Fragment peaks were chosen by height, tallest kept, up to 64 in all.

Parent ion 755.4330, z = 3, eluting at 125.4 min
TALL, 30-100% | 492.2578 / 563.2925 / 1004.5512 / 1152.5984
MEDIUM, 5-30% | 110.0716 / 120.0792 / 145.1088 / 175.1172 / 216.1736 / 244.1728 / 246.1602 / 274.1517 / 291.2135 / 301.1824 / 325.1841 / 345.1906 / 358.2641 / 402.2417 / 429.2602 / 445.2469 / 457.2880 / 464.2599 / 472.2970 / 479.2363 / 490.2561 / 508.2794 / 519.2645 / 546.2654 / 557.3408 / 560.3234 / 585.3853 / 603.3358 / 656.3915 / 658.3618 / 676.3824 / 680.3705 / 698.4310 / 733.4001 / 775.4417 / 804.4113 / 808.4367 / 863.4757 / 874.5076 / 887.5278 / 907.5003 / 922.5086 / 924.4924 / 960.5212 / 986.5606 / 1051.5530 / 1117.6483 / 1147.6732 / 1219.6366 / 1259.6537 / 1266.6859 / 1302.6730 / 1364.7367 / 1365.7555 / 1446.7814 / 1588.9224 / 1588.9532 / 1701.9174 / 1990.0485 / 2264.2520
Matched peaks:
| m/z | ion |
|---|---|
| 1004.5512 | y9 |
| 563.2925 | b4 |
| 492.2578 | b3 |
| 145.1088 | whole tag |
| 1117.6483 | y10 |
| 1147.6732 | b9 |
| 733.4001 | b6 |
| 274.1517 | b1 |
| 345.1906 | b2 |
| 808.4367 | y7 |
| 464.2599 | a3 |
| 246.1602 | a1 |
| 986.5606 | y9-H2O |
| 907.5003 | y8 |
| 472.2970 | internal GAAK(+144.10) |
| 1588.9224 | y14 |
| 676.3824 | b5 |
| 175.1172 | y1 |
| 120.0792 | immonium F |
| 445.2469 | y8-H2O^2 |
| 325.1841 | internal PVQ |
| 680.3705 | y6 |
| 508.2794 | y4 |
| 658.3618 | b5-H2O |
Likeliest peptide: (+144.10)-EAFALGAAK(+144.10)LPVQTAFVSR [almost certain, 99%]
Mods: an iTRAQ 4-plex tag on the N-terminus and an iTRAQ 4-plex tag on K9; Formula: C99[13C]6H170N26[15N]2O27; Calculated monoisotopic mass: 2263.2932 Da; Cleavages seen: 13 of 18; Protein: Large ribosomal subunit protein uL16 (rplP, B5ELY6); Protein positions: 116-134; Species: Acidithiobacillus ferrooxidans; Neutral mass: 2263.277 Da

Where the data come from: Sample organism: Acidithiobacillus ferrooxidans ATCC 53993. Experimental condition: strain: ATCC 53993; material: cells; itraq mix: control (114), adapted to 100 mM CdSO4 (115), 60 min shock in 75 mM CdSO4 (116). Cleaved with trypsin. Acquired on TripleTOF 5600.